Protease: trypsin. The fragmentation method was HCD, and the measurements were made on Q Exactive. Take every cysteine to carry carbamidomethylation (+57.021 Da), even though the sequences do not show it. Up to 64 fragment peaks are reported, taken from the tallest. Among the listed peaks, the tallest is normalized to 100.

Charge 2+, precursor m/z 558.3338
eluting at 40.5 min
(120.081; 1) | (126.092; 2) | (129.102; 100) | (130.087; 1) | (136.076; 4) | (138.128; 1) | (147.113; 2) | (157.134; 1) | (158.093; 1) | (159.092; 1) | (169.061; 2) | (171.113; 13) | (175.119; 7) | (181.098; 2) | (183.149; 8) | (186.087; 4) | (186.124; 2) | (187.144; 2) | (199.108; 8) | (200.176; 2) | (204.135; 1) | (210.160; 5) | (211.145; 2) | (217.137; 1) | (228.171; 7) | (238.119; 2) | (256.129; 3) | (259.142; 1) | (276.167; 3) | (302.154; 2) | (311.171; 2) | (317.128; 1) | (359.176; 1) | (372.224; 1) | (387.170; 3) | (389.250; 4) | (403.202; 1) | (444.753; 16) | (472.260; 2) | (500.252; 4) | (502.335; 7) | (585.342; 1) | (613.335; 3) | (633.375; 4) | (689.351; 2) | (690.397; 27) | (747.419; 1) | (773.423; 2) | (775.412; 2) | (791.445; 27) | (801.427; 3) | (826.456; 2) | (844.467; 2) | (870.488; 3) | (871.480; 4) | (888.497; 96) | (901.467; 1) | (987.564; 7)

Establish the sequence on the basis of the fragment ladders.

Given a precursor m/z of 558.3338 and a charge of 2+, the neutral mass equals 1114.653 Da.

Reading from the C-terminal end, the y series starts at water plus a proton (19.018):
y1 175.119: +156.101 = R
y2 276.167: +101.048 = T
y3 389.250: +113.083 = L/I
y4 502.335: +113.085 = L/I
y5 633.375: +131.040 = M
y6 690.397: +57.022 = G
y7 791.445: +101.048 = T
y8 888.497: +97.052 = P
y9 987.564: +99.067 = V
Last y ion to MH+: 128.10 = K

The peptide assignment is KVPTGMLITR, for which the calculated mass is 1114.653 Da. Telling L from I takes more than these masses.

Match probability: 0.99
Explained peaks: {"888.497": "y8", "690.397": "y6", "791.445": "y7", "444.753": "y8(2+)", "171.113": "PT-28 internal", "199.108": "PT internal", "175.119": "y1", "987.564": "y9", "228.171": "b2", "502.335": "y4", "210.160": "b2-18", "500.252": "PTGML internal", "389.250": "y3", "633.375": "y5", "387.170": "PTGM internal", "276.167": "y2", "870.488": "y8-18", "613.335": "PTGMLI internal", "256.129": "PTG internal", "238.119": "PTG-18 internal", "302.154": "GML internal", "211.145": "b2-17", "181.098": "PT-18 internal", "200.176": "a2", "158.093": "y1-17", "372.224": "y3-17", "259.142": "y2-17", "403.202": "TGML internal"}